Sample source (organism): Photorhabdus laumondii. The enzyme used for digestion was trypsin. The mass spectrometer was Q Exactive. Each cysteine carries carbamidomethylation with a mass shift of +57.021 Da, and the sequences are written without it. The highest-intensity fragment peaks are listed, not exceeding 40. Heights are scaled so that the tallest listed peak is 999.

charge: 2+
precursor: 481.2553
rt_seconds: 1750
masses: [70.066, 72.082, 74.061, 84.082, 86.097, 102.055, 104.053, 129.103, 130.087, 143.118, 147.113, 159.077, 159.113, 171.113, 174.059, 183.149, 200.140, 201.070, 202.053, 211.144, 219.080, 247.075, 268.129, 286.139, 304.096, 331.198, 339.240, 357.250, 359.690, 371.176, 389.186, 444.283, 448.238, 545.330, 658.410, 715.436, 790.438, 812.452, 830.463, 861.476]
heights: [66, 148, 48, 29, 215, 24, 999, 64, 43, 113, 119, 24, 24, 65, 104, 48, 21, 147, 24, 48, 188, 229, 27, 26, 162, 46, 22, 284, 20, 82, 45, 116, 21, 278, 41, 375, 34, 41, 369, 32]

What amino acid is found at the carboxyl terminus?
Lysine (K)

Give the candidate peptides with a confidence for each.
MDGITSPIK (confidence 99%)

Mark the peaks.
147.113 y1, 357.250 y3, 444.283 y4, 545.330 y5, 658.410 y6, 715.436 y7, 830.463 y8, 247.075 b2, 304.096 b3, 129.103 y1-H2O, 130.087 y1-NH3, 339.240 y3-H2O, 812.452 y8-H2O, 219.080 a2, 143.118 internal GI-CO, 171.113 internal GI, 183.149 internal PI-CO, 211.144 internal PI, 286.139 internal DGI, 70.066 imm. P, 74.061 imm. T, 84.082 imm. K-NH3, 86.097 imm. L/I, 104.053 imm. M